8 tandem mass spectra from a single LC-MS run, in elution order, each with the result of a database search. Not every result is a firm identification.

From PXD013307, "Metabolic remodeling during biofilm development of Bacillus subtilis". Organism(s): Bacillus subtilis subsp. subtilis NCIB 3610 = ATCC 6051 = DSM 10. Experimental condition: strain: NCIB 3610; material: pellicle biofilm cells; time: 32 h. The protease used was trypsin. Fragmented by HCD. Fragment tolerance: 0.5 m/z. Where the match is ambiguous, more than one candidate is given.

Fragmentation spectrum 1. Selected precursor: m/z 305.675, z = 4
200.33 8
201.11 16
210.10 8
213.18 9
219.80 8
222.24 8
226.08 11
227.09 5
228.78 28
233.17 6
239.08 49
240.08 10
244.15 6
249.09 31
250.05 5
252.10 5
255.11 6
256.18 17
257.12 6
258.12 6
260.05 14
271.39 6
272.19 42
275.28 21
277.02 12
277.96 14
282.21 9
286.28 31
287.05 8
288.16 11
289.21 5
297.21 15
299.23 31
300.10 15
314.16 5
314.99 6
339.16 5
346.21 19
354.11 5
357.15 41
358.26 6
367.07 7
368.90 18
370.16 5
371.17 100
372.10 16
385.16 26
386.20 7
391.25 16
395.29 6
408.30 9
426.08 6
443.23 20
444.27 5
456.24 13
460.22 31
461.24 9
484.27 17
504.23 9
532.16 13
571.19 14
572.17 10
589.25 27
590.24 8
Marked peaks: 239.08 -> b2-17; 256.18 -> b2; 275.28 -> y2; 346.21 -> y3; 354.11 -> b3-17; 368.90 -> y6^2; 371.17 -> b3; 372.10 -> b3 iso1; 443.23 -> y4-17; 444.27 -> y4-17 iso1; 456.24 -> a4; 460.22 -> y4; 461.24 -> y4 iso1; 484.27 -> b4; 589.25 -> y5; 590.24 -> y5 iso1
Best candidate: VRDLFENAKK (99%)
Modifications: none | Calculated mass: 1218.6721 Da | Neutral mass: 1218.671 Da | Stretches of unproven order: V1-R2

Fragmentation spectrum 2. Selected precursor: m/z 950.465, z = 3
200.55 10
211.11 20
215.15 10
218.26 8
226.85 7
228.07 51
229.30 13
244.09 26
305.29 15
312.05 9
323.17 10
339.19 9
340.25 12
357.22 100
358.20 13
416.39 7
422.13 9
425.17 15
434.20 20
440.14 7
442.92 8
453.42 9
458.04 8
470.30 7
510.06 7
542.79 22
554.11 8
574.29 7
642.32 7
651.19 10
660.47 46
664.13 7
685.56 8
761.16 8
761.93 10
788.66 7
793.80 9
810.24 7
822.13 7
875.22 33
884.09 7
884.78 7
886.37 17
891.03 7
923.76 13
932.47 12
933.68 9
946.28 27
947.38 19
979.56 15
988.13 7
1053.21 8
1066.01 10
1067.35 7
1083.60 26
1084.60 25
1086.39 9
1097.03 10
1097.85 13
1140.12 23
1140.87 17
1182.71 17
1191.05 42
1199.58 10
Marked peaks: 211.11 -> b2-17; 218.26 -> y2; 228.07 -> b2; 305.29 -> y3; 339.19 -> b3-18; 340.25 -> b3-17; 357.22 -> b3; 358.20 -> b3 iso1; 416.39 -> y4-18; 434.20 -> y4; 470.30 -> b4; 642.32 -> y6-18; 660.47 -> y6; 664.13 -> b12^2; 884.09 -> b16^2; 923.76 -> y17^2; 946.28 -> y9; 947.38 -> y9 iso1; 1053.21 -> y19^2; 1083.60 -> y10; 1140.12 -> y21^2; 1182.71 -> y11; 1191.05 -> y22^2; 1199.58 -> b22-18^2
Best candidate: LNELTSSMQGHQVEIVHANTPEESAK (99%)
Modifications: none | Calculated mass: 2848.3661 Da | Neutral mass: 2848.373 Da | Stretches of unproven order: L1-N2, M8-Q9, G10-Q12, V13-I15, A18-T20, P21-E22, A25-K26

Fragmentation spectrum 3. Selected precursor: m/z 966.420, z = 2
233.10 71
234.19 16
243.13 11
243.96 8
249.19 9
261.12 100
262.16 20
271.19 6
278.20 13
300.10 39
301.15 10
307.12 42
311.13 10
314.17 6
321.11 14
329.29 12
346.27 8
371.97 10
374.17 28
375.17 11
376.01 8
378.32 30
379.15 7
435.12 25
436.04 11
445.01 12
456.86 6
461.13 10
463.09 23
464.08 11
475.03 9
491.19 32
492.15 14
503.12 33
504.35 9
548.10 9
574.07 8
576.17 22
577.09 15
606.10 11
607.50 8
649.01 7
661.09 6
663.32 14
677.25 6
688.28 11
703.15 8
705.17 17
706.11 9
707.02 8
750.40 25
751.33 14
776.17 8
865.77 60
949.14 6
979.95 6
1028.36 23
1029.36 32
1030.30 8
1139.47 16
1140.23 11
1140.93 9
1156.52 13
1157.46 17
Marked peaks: 300.10 -> b3; 307.12 -> y2; 378.32 -> y3; 379.15 -> y3 iso1; 435.12 -> a4; 445.01 -> b4-18; 463.09 -> b4; 491.19 -> y4; 492.15 -> y4 iso1; 548.10 -> a5; 576.17 -> b5; 606.10 -> y5; 663.32 -> y6; 677.25 -> a6; 705.17 -> b6; 706.11 -> b6 iso1; 750.40 -> y7; 751.33 -> y7 iso1; 776.17 -> b7; 865.77 -> y15^2 or y8; 1028.36 -> y9; 1139.47 -> y10-17; 1156.52 -> y10
Best candidate: SDPYIEAQYDSGDLAC(cam)K (99%)
Modifications: carbamidomethylation on C16 | Calculated mass: 1930.8255 Da | Neutral mass: 1930.825 Da | Stretches of unproven order: S1-P3, Y9-D10, C16-K17

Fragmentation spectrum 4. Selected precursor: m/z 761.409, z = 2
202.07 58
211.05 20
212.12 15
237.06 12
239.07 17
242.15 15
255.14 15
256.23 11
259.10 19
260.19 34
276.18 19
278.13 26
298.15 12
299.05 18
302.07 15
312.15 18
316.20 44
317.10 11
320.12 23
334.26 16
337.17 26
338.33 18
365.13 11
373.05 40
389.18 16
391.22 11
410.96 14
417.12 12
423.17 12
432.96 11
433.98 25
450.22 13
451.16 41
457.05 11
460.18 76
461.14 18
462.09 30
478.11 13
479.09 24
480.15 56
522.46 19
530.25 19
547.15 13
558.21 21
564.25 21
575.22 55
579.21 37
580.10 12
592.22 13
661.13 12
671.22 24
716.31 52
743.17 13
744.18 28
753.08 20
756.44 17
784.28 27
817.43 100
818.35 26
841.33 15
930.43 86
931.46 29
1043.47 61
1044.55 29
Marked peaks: 202.07 -> b2; 242.15 -> y2-18 or b3-17; 259.10 -> b3; 260.19 -> y2; 298.15 -> b4-18; 299.05 -> b4-17; 316.20 -> b4; 423.17 -> y3; 451.16 -> a5; 462.09 -> b5-17 or y4-18; 479.09 -> b5; 480.15 -> y4; 522.46 -> y9^2; 564.25 -> a6; 575.22 -> b6-17; 579.21 -> y5; 580.10 -> y5 iso1; 592.22 -> b6; 716.31 -> y6; 817.43 -> y7; 818.35 -> y7 iso1; 930.43 -> y8; 931.46 -> y8 iso1; 1043.47 -> y9; 1044.55 -> y9 iso1
Best candidate: NSGGYLITHVGYLK (99%)
Modifications: none | Calculated mass: 1520.7987 Da | Neutral mass: 1520.803 Da | Stretches of unproven order: N1-S2, L13-K14

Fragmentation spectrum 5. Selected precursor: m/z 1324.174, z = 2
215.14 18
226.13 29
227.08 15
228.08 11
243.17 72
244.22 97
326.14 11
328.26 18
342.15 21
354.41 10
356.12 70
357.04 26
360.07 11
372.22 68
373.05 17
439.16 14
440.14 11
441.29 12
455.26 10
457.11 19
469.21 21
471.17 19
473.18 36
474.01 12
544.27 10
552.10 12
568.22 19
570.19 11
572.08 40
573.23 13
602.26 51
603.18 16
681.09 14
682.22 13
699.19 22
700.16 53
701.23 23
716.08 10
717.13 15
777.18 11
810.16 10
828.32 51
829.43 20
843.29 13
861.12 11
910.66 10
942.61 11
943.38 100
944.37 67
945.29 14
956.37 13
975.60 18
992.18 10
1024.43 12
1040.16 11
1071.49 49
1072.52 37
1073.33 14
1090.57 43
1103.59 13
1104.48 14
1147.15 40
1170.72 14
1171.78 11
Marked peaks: 215.14 -> a2; 243.17 -> b2; 244.22 -> y2; 356.12 -> b3; 372.22 -> y3; 373.05 -> y3 iso1; 441.29 -> a4; 469.21 -> b4; 471.17 -> y4; 570.19 -> b5; 602.26 -> y5; 603.18 -> y5 iso1; 828.32 -> b7; 829.43 -> b7 iso1; 910.66 -> y15^2; 943.38 -> y8; 944.37 -> y8 iso1; 956.37 -> b8; 1071.49 -> y9; 1072.52 -> y9 iso1; 1103.59 -> b9
Best candidate: LELLTEEQFNEMVKPEDMVKPK (99%)
Modifications: none | Calculated mass: 2646.3285 Da | Neutral mass: 2646.333 Da | Stretches of unproven order: L1-E2, N10-V13, P15-D17, P21-K22

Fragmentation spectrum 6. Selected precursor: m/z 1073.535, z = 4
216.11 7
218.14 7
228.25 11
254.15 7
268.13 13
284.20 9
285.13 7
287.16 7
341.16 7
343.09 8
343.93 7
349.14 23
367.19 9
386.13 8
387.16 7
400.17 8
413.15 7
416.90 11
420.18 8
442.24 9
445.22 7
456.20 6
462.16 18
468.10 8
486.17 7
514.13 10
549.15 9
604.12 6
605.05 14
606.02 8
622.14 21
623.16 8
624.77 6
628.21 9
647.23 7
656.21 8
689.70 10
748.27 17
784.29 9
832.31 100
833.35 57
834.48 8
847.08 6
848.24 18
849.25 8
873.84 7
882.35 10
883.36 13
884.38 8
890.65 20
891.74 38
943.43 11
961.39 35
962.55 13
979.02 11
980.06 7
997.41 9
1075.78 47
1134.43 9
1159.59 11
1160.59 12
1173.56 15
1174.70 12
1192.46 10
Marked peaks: 218.14 -> y2; 349.14 -> b3; 416.90 -> y8^2; 420.18 -> y4; 445.22 -> b4-17; 462.16 -> b4; 549.15 -> y5; 604.12 -> b5-18; 622.14 -> b5; 623.16 -> b5 iso1; 832.31 -> y8; 833.35 -> y8 iso1; 848.24 -> b7; 849.25 -> b7 iso1; 943.43 -> y9-18; 961.39 -> y9; 962.55 -> y9 iso1; 979.02 -> y19^2; 1173.56 -> y11; 1174.70 -> y11 iso1; 1192.46 -> b10-17
Best candidate: QGYLC(cam)PEPYTWVTNAVNLDLPSSLTGLQVLEPGEETTAK (90%)
Modifications: carbamidomethylation on C5 | Calculated mass: 4290.1042 Da | Neutral mass: 4290.111 Da | Stretches of unproven order: Q1-Y3, P6-E7, P8-L20, P21-Q28, V29-L30, P32-E34, A38-K39

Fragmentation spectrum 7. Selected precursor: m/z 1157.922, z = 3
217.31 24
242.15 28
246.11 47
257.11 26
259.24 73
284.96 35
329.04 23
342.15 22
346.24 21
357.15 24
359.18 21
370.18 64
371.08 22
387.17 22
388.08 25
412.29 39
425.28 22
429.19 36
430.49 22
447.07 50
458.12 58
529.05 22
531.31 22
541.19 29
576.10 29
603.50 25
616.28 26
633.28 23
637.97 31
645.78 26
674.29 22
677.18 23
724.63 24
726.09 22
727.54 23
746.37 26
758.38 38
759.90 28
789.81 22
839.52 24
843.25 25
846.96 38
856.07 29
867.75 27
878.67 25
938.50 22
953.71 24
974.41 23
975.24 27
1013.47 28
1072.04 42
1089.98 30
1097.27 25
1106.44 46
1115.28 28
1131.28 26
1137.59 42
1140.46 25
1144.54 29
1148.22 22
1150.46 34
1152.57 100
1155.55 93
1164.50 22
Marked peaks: 242.15 -> b3; 246.11 -> y2; 342.15 -> a4 or y3-17; 359.18 -> y3; 370.18 -> b4; 371.08 -> b4 iso1; 412.29 -> y4-18; 531.31 -> y5; 758.38 -> y7; 938.50 -> y17-18^2; 974.41 -> y9; 1013.47 -> y18^2; 1155.55 -> y21^2
Best candidate: IGAQSM(ox)TESEIVANMIAQLIEHDTDLNTALVK (70%); or IGAQSMTESEIVANM(ox)IAQLIEHDTDLNTALVK (20%)
Localization is not certain.
Neutral mass: 3470.744 Da

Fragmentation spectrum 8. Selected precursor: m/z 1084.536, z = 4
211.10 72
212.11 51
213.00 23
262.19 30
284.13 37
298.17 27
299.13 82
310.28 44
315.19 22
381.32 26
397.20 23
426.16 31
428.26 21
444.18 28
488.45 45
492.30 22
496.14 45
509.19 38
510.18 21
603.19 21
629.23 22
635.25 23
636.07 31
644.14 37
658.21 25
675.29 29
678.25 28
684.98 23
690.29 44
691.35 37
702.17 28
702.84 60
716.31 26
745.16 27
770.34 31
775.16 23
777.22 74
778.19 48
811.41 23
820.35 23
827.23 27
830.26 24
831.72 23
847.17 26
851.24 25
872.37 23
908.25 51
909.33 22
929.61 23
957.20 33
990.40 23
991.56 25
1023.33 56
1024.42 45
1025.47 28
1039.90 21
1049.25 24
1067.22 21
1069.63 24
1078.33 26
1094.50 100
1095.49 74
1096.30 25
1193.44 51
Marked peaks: 262.19 -> y2; 488.45 -> y4; 603.19 -> y5; 629.23 -> a6; 644.14 -> b12^2; 690.29 -> y6; 770.34 -> b7; 777.22 -> y7; 778.19 -> y7 iso1; 908.25 -> y8; 909.33 -> y8 iso1; 1023.33 -> y9; 1024.42 -> y9 iso1; 1094.50 -> y10 or y20^2; 1193.44 -> y11
Best candidate: DGAYLHITSNNTIFGTQWQEFPNSPIPLVADMSSDILSR (90%)
Modifications: none | Calculated mass: 4334.0954 Da | Neutral mass: 4334.115 Da | Stretches of unproven order: D1-I7, T8-T12, I13-L28, V29-A30, S38-R39